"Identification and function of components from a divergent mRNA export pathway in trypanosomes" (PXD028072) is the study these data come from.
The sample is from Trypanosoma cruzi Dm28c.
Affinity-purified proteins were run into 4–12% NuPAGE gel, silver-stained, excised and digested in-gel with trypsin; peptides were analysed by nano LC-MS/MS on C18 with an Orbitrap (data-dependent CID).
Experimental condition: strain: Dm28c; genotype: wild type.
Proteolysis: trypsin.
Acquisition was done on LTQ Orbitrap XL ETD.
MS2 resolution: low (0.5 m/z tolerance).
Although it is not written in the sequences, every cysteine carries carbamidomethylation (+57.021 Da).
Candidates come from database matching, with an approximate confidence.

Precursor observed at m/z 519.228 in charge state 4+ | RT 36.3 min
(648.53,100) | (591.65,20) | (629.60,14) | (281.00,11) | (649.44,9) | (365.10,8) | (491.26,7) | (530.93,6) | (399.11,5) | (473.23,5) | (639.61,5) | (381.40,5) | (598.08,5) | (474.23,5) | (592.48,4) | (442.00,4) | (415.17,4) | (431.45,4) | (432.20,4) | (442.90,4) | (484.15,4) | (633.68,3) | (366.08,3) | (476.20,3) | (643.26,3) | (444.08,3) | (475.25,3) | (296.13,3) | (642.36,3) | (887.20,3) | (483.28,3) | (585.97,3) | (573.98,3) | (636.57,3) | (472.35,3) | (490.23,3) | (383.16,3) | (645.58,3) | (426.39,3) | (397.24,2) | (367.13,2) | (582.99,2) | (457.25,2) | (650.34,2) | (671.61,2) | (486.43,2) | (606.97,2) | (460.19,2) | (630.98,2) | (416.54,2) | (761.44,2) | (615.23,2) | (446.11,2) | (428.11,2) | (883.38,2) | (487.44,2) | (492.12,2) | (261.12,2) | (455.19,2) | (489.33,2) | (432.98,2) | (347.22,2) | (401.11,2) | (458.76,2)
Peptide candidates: {"MGICGEHGGDPTTIGFCHK": 0.98}
Elemental formula: C86H132N26O28S3 | Theoretical neutral mass: 2072.8867 Da | Matched intensity: 41% | Precursor neutral mass: 2072.883 Da | Order taken from the database: M1-G2, I3-G15, F16-K19
Fragment assignments:
- y4, 591.65
- y17+++, 629.60
- y5 or b6, 648.53
- y4 iso1, 592.48